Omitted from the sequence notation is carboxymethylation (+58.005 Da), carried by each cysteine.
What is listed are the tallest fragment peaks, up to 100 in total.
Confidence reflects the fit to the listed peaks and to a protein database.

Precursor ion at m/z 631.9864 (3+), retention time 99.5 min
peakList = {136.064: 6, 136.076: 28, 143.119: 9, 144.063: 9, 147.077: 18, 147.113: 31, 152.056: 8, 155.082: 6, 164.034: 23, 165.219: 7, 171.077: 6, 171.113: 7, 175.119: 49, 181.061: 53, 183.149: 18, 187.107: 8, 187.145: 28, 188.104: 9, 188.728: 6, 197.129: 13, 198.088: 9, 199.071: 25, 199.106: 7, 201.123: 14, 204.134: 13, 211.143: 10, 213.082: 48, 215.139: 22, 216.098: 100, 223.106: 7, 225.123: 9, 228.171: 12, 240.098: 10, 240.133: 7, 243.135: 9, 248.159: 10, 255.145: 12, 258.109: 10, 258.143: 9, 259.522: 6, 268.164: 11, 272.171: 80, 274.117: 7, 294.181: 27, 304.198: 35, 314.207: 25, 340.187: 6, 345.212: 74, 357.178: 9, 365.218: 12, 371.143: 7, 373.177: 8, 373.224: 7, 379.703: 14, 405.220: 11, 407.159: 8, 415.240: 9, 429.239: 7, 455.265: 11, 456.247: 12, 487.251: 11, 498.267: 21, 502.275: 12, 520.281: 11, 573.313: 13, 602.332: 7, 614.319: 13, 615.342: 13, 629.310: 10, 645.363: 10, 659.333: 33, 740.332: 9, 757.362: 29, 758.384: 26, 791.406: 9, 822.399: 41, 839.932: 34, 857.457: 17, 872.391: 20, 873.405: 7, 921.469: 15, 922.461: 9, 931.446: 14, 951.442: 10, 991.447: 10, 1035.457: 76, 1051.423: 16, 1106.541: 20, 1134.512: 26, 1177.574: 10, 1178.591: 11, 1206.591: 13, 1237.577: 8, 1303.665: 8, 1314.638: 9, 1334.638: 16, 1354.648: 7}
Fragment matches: 147.113 [y1 +K], 248.159 [y2 +T], 345.212 [y3 +P], 659.333 [y6 +GEQ], 822.399 [y7 +Y], 921.469 [y8 +V], 1106.541 [y10 +GQ], 1177.574 [y11 +A], 1314.638 [y12 +H], 791.406 [y15(2+) +PVA], 839.932 [y16(2+) +P], 216.098 [b2 +SQ], 487.251 [b10(2+)], 455.265 [y4-18], 456.247 [y4-17], 198.088 [b2-18], 199.071 [b2-17], 188.104 [a2], 268.164 [PVA internal], 294.181 [PPV internal], 365.218 [PPVA internal], 502.275 [PPVAH internal], 573.313 [PPVAHA internal], 136.076 [imm Y]
Call: SQPPVAHAGQVYGEQPTK
Assignment confidence: 99%
Modified residues: none
Chemical formula: C83H128N24O27
Calculated monoisotopic mass: 1892.9381 Da
Mass error: -0.4 ppm
Explained intensity: 33%
Backbone bonds with an ion: 11 of 17
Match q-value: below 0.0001
Taxon: Callithrix jacchus
Precursor neutral mass: 1892.937 Da

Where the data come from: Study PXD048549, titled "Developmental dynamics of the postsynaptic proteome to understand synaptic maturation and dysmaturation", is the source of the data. The study covers Callithrix jacchus and Mus musculus. The study tracks how the protein composition of the postsynaptic density changes during brain development in mice (2 to 12 weeks) and common marmosets (0 to 24 months) using label-free proteomics of purified postsynaptic density fractions. This dataset holds a single marmoset brain run, so it supports no within-dataset comparison. Recorded for this sample: health: normal; time: adult; extract: postsynaptic density fraction. The proteins underwent trypsin digestion. The instrument was Q Exactive HF-X, and the fragmentation method was HCD.